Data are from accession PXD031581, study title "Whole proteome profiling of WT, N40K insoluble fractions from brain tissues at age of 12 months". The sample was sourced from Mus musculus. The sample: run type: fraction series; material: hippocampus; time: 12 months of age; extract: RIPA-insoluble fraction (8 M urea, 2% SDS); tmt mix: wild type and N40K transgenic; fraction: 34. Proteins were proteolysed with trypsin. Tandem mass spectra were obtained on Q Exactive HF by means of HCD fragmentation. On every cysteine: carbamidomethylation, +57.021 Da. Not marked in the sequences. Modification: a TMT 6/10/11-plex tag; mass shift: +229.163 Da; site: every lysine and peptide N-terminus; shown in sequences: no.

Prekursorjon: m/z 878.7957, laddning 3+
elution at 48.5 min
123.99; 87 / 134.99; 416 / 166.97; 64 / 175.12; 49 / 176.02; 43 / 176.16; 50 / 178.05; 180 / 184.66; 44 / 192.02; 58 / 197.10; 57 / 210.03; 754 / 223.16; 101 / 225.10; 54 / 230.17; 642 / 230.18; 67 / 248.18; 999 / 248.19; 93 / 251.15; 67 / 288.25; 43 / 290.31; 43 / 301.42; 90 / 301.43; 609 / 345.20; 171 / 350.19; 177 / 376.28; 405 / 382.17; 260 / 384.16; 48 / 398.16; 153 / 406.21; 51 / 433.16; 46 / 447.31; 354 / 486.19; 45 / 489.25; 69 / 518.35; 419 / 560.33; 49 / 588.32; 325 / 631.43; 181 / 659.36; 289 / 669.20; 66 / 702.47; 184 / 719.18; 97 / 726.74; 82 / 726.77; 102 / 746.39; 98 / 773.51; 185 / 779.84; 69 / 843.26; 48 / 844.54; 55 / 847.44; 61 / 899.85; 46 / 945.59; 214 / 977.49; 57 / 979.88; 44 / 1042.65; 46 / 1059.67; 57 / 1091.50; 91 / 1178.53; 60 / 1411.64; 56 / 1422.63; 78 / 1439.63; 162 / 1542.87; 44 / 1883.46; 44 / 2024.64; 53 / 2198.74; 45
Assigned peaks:
y1+ +K 376.28
y2+ +A 447.31
y3+ +A 518.35
y4+ +L 631.43
y5+ +A 702.47
y6+ +A 773.51
y7+ +A 844.54
y8+ +T 945.59
b1+ +D 345.20
b3+ +SG 489.25
b4+ +V 588.32
b5+ +A 659.36
b6+ +S 746.39
b7+ +T 847.44
b9+ +ED 1091.50
b10+ +S 1178.53
b13+ +SSS 1439.63
b14-H2O++ 779.84
a4+ 560.33
a13+ 1411.64
internal STED 433.16
intact tag 230.17
Proposed peptide: DSGVASTEDSSSSHITAAALAAK (confidence 99%)
Formula: C104[13C]8H186N28[15N]2O42 | Cleavages seen: 17 of 22 | Measured neutral mass: 2633.365 Da